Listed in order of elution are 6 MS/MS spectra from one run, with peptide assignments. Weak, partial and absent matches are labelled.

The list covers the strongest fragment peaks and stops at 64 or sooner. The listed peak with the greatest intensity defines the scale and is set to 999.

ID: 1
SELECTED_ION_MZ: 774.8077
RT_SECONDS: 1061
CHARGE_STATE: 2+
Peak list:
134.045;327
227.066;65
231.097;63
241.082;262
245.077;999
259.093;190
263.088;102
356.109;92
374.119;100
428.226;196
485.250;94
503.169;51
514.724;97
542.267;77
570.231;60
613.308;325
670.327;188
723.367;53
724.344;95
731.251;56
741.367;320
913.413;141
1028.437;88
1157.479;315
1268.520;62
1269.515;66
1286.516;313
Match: K(+114.04)GQGGAGAGDDEEED
Confidence: very strong, 99%
Also possible: none in contention
Interpreted peaks: 134.045 [y(1)] | 263.088 [y(2)] | 428.226 [b(3)] | 485.250 [b(4)] | 542.267 [b(5)] | 613.308 [b(6)] | 670.327 [b(7)] | 741.367 [b(8)] | 913.413 [b(10)] | 1028.437 [b(11)] | 514.724 [b(11)++] | 1157.479 [b(12)] | 1286.516 [b(13)] | 245.077 [y(2)-H2O] | 374.119 [y(3)-H2O] | 503.169 [y(4)-H2O] | 724.344 [b(8)-NH3] | 570.231 [b(12)-H2O++] | 1268.520 [b(13)-H2O] | 1269.515 [b(13)-NH3] | 231.097 [int. EE-CO] | 241.082 [int. EE-H2O] | 259.093 [int. EE]

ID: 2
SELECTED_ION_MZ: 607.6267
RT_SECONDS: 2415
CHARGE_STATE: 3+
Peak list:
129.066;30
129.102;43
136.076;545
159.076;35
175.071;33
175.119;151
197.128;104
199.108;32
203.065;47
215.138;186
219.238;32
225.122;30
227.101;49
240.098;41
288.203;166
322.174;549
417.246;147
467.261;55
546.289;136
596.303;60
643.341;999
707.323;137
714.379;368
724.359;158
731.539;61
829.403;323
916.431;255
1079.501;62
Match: ELK(+114.04)EQYSDAPEEIR
Confidence: very strong, 99%
Also possible: none in contention
Interpreted peaks: 175.119 [y(1)] | 288.203 [y(2)] | 417.246 [y(3)] | 546.289 [y(4)] | 643.341 [y(5)] | 322.174 [y(5)++] | 714.379 [y(6)] | 829.403 [y(7)] | 916.431 [y(8)] | 1079.501 [y(9)] | 225.122 [b(2)-H2O] | 467.261 [b(3)-H2O] | 596.303 [b(4)-H2O] | 724.359 [b(5)-H2O] | 215.138 [a(2)] | 175.071 [int. SD-CO] | 199.108 [int. PE-CO] | 203.065 [int. SD] | 227.101 [int. PE] | 136.076 [imm Y]

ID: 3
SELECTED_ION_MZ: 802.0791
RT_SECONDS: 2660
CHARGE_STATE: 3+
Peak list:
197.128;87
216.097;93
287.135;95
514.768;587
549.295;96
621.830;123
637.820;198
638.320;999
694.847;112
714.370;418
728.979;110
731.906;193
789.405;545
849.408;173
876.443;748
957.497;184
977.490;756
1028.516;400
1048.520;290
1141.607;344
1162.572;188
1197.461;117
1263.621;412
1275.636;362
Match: TRK(+114.04)EAAWAITNATSGGSAEQIK
Confidence: strong, 90%
Also possible: none in contention
Interpreted peaks: 789.405 [y(8)] | 876.443 [y(9)] | 977.490 [y(10)] | 1048.520 [y(11)] | 1162.572 [y(12)] | 1263.621 [y(13)] | 957.497 [b(7)] | 1028.516 [b(8)] | 514.768 [b(8)++] | 1141.607 [b(9)] | 621.830 [b(10)++] | 714.370 [b(12)++] | 216.097 [int. TN] | 287.135 [int. TNA]

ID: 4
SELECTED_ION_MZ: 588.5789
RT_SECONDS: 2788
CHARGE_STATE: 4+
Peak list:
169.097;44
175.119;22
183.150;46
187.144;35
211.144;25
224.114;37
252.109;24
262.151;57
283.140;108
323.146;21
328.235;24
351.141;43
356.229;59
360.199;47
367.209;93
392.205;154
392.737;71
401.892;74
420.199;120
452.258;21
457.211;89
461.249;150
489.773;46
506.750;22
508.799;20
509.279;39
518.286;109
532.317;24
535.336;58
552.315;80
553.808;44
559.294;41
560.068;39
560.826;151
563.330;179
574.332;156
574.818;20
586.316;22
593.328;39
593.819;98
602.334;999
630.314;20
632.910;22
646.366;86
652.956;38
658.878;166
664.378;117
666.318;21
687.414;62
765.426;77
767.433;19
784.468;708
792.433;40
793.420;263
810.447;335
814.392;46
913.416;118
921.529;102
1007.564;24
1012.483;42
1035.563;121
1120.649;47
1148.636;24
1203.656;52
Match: (-17.03)-QVRPVTEK(+114.04)LPANHPLLTGQR
Confidence: very strong, 99%
Also possible: none in contention
Interpreted peaks: 175.119 [y(1)] | 360.199 [y(3)] | 461.249 [y(4)] | 574.332 [y(5)] | 687.414 [y(6)] | 784.468 [y(7)] | 392.737 [y(7)++] | 921.529 [y(8)] | 553.808 [y(10)++] | 1203.656 [y(11)] | 602.334 [y(11)++] | 401.892 [y(11)+++] | 560.826 [y(19)++++] | 367.209 [b(3)] | 563.330 [b(5)] | 664.378 [b(6)] | 793.420 [b(7)] | 1035.563 [b(8)] | 518.286 [b(8)++] | 1148.636 [b(9)] | 574.818 [b(9)++] | 658.878 [b(11)++] | 593.328 [b(15)+++] | 452.258 [y(8)-H2O++] | 593.819 [y(11)-NH3++] | 646.366 [b(6)-H2O] | 509.279 [b(8)-H2O++] | 535.336 [a(5)] | 765.426 [a(7)] | 1007.564 [a(8)] | 1120.649 [a(9)] | 169.097 [int. PA] | 183.150 [int. LP-CO] | 211.144 [int. LP] | 224.114 [int. NH-CO] | 252.109 [int. NH] | 283.140 [int. PAN] | 323.146 [int. ANH] | 328.235 [int. K(+114.04)L-CO] | 356.229 [int. K(+114.04)L] | 420.199 [int. PANH] | 586.316 [int. TEK(+114.04)L]

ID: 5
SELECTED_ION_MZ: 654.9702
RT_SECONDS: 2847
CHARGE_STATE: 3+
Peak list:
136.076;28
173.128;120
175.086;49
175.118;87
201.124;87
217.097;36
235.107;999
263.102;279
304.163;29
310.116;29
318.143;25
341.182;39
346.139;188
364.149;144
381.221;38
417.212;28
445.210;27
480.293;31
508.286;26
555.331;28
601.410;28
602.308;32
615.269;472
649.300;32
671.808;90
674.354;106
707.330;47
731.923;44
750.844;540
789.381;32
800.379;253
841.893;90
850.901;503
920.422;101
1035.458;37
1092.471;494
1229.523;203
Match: DFTVSALHGDMDQK(+114.04)ER
Confidence: very strong, 99%
Also possible: none in contention
Interpreted peaks: 175.118 [y(1)] | 304.163 [y(2)] | 674.354 [y(4)] | 789.381 [y(5)] | 920.422 [y(6)] | 1035.458 [y(7)] | 1092.471 [y(8)] | 1229.523 [y(9)] | 615.269 [y(9)++] | 671.808 [y(10)++] | 707.330 [y(11)++] | 750.844 [y(12)++] | 800.379 [y(13)++] | 850.901 [y(14)++] | 263.102 [b(2)] | 364.149 [b(3)] | 841.893 [y(14)-H2O++] | 346.139 [b(3)-H2O] | 445.210 [b(4)-H2O] | 235.107 [a(2)] | 173.128 [int. TV-CO] | 201.124 [int. TV] | 310.116 [int. HGD]

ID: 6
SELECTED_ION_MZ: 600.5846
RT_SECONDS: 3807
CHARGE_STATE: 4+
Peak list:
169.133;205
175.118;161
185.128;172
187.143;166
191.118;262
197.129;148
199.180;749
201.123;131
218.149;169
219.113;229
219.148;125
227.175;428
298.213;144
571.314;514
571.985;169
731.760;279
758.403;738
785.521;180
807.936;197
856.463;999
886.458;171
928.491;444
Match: IIAFVGSPVEDNEKDLVK(+114.04)LAK
Confidence: moderate, 75%
Also possible: IIAFVGSPVEDNEK(+114.04)DLVKLAK (very weak, 15%)
Interpreted peaks (first sequence): 218.149 [y(2)] | 785.521 [y(6)] | 758.403 [y(12)++] | 807.936 [y(13)++] | 856.463 [y(14)++] | 571.314 [y(14)+++] | 928.491 [y(16)++] | 227.175 [b(2)] | 298.213 [b(3)] | 201.123 [y(2)-NH3] | 199.180 [a(2)] | 169.133 [int. PV-CO] | 185.128 [int. IA] | 191.118 [int. AF-CO] | 197.129 [int. PV] | 219.113 [int. AF]

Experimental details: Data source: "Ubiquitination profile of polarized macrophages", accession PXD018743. The sample material stems from Mus musculus. Sample conditions: material: macrophages; treatment: vehicle (PBS); extract: K-ε-GG ubiquitin remnant peptide enrichment. For digestion, trypsin was used. Fragment spectra were generated by HCD and measured on Q Exactive.